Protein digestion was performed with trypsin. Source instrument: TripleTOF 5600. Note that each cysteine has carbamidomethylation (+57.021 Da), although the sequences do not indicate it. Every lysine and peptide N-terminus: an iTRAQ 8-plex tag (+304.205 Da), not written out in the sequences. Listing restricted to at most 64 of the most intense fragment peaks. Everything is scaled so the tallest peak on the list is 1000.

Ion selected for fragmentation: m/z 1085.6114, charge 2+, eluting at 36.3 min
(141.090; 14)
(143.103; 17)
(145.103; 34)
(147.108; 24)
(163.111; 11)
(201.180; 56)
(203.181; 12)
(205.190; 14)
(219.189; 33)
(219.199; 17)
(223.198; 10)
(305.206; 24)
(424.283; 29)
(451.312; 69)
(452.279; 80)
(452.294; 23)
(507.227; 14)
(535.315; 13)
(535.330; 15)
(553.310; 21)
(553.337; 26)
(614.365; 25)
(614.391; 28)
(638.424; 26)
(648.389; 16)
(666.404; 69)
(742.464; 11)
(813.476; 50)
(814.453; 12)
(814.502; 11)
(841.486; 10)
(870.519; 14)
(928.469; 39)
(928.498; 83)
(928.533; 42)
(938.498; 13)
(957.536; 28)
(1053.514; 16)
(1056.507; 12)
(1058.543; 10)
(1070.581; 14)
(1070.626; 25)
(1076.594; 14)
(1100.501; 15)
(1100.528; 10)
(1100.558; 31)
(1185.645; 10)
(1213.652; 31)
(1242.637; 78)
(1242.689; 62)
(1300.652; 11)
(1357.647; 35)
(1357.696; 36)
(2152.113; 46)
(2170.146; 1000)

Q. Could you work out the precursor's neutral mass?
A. 2169.208 Da. Working: subtract the proton mass 1.00728 from the m/z, then multiply by 2.

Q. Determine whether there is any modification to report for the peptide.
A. No, nothing to report.

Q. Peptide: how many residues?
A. The peptide has 13 residues.

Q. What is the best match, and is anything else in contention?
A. {"FTLFDGDISQQYK": 0.99}

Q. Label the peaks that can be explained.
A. 928.498: b5, 452.279: b1, 666.404: b3, 451.312: y1, 813.476: b4, 1357.696: y9, 1100.558: b7, 1213.652: b8, 424.283: a1, 614.391: y2, 957.536: y5, 553.337: b2, 638.424: a3, 1070.626: y6, 648.389: b3-H2O, 1076.594: precursor-H2O²⁺, 535.315: b2-H2O, 1300.652: b9, 1185.645: y7